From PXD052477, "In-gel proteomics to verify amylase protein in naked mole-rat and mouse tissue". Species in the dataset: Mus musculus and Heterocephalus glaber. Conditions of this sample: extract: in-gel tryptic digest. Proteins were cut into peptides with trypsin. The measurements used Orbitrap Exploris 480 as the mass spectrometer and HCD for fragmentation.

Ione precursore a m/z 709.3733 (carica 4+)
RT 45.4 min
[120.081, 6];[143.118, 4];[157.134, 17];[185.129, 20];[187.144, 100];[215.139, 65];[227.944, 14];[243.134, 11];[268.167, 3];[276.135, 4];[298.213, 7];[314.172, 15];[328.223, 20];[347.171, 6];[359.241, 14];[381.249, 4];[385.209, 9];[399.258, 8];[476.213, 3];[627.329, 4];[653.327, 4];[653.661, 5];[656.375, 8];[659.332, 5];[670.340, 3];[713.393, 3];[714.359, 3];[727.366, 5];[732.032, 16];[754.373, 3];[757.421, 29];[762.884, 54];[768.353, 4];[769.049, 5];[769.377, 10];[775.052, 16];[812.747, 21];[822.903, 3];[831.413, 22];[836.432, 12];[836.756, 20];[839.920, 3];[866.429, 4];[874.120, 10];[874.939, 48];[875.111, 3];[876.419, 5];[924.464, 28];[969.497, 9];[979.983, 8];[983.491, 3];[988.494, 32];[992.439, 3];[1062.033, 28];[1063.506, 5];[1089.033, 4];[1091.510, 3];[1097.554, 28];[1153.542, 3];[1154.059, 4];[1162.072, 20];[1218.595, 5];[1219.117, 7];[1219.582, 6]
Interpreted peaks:
120.081 imm. F
157.134 int LA-CO
185.129 int LA
187.144 a2
215.139 b2
243.134 int LE
276.135 int FQ
298.213 int LLA
314.172 int ALE
328.223 b3
347.171 int AFQ
359.241 y3
381.249 b4-H2O
385.209 int ALEA
399.258 b4
476.213 int EAFQ
627.329 y11++
656.375 y6
659.332 y17+++
714.359 y12++
732.032 y19+++
754.373 y13-NH3++
757.421 y7
762.884 y13++
775.052 y20+++
812.747 y21+++
822.903 y14-NH3++
831.413 y14++
836.432 y22+++
866.429 y15-NH3++
874.120 y23+++
874.939 y15++
924.464 y16++
969.497 y9
979.983 y17-NH3++
988.494 y17++
1062.033 y18++
1089.033 y19-NH3++
1097.554 y10
1153.542 y20-NH3++
1162.072 y20++
1218.595 y21++
Sequences that fit:
1. TLLALEAFQVSHPC[Propionamide]RQPDTPAELRA (80%)
2. other (20%)